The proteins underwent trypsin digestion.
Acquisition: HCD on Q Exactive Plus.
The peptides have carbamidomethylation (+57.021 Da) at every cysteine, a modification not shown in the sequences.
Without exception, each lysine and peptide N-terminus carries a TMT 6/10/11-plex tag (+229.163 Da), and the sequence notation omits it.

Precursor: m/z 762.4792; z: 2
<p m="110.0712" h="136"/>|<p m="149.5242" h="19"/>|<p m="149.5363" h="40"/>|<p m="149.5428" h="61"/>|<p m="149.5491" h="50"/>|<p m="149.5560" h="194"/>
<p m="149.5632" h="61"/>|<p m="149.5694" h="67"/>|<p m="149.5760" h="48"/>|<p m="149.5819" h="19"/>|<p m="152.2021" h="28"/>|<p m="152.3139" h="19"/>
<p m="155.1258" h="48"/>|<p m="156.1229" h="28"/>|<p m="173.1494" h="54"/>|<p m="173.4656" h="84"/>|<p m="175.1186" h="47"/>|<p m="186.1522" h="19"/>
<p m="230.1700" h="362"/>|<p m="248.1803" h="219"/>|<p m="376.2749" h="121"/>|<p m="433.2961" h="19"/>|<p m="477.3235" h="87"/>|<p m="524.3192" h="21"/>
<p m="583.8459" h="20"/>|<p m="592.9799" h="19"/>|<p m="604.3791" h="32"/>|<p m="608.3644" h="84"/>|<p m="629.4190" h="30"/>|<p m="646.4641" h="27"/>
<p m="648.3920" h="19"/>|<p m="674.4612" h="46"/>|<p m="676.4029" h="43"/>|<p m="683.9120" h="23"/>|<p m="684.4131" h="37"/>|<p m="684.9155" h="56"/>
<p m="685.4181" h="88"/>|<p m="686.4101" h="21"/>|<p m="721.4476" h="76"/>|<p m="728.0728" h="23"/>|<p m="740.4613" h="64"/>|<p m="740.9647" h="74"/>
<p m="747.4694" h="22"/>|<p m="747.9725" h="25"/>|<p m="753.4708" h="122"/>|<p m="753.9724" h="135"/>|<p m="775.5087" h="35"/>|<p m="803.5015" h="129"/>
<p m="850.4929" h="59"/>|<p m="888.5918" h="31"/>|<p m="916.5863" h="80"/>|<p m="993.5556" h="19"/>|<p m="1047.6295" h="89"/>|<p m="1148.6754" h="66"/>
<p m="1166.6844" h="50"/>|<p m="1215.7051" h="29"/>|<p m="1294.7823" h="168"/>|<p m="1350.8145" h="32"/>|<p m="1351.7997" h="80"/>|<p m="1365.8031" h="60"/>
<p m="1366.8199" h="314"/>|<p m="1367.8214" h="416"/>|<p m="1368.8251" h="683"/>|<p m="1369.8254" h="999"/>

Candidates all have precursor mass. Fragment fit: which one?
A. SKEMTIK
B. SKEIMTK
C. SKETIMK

(B)
How many b and y ions does each candidate match? 7 for A, 12 for B and 7 for C.

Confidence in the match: 90%
Matched peaks: 376.2749 -> y1 | 477.3235 -> y2 | 608.3644 -> y3 | 721.4476 -> y4 | 850.4929 -> y5 | 604.3791 -> y6^2+ | 674.4612 -> b2 | 803.5015 -> b3 | 916.5863 -> b4 | 1047.6295 -> b5 | 524.3192 -> b5^2+ | 1148.6754 -> b6 | 646.4641 -> a2 | 775.5087 -> a3 | 888.5918 -> a4 | 753.4708 -> parent-H2O^2+ | 230.1700 -> tag ion | 753.9724 -> parent-H2O^2+ 13C